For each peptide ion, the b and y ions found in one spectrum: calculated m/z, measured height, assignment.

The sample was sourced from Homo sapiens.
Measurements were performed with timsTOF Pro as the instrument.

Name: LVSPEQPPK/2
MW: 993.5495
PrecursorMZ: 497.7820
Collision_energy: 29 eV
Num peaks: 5
341.2183 100 y3
598.3195 53 y5
695.3723 35 y6
782.4043 44 y7
881.4727 32 y8

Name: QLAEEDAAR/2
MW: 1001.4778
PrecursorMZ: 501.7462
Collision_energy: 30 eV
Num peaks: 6
317.1932 69 y3
432.2201 40 y4
561.2627 100 y5
690.3053 32 y6
761.3424 75 y7
874.4265 19 y8

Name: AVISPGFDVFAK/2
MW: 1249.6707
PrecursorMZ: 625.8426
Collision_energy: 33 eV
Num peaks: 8
365.2183 44 y3
371.2289 15 b4
579.3137 20 y5
726.3821 26 y6
783.4036 9 y7
880.4564 100 y8
967.4883 49 y9
1080.5724 19 y10